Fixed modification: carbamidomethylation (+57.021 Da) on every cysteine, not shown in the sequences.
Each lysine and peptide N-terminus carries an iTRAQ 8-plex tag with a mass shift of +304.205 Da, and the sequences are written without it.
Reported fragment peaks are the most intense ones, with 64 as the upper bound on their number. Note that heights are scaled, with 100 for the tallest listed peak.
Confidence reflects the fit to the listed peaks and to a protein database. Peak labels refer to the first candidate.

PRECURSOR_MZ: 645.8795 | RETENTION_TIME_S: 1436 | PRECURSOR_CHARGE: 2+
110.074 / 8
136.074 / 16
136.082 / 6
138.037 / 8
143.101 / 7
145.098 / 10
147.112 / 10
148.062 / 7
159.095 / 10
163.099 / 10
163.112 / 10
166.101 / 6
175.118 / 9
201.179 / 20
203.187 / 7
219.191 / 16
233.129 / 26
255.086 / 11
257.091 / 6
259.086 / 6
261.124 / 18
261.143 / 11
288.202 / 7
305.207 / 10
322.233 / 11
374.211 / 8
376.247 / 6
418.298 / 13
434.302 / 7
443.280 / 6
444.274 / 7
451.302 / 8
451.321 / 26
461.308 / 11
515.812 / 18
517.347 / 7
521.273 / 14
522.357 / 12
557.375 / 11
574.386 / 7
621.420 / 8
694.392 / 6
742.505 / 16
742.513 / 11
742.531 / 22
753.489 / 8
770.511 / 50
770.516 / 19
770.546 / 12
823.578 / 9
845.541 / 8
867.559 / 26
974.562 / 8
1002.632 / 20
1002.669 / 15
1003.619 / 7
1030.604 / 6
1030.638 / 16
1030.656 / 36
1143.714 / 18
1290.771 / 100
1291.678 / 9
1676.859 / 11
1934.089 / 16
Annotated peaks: y1 +E at 148.062 | y2 +I at 261.143 | b1 +R at 461.308 | b2 +I at 574.386 | b4 +PV at 770.516 | b5 +P at 867.559 | b6 +Y at 1030.638 | b6(2+) at 515.812 | b7 +I at 1143.714 | b2-17 at 557.375 | b4-17 at 753.489 | a6 at 1002.632 | prec at 1290.771 | Imm-Y at 136.074
Candidate: RIPVPYIE, probability 95%
Calculated monoisotopic mass: 1289.7650 Da; Precursor error: -15.9 ppm; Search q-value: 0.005; Source protein: aminodeoxychorismate lyase (Ahy_B08g092532, A0A444Y468); Organism: Arachis hypogaea; Neutral mass: 1289.744 Da; Order taken from the database: P3-V4

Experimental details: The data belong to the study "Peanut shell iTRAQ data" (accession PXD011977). Sample organism: Arachis hypogaea. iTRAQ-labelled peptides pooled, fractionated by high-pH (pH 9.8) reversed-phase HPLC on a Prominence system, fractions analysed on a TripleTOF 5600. Sample details: run type: fraction series; material: shell; extract: high-pH reversed-phase peptide fraction; itraq channels: mixed treatment conditions. Digestion enzyme: trypsin. Which instrument? TripleTOF 5600.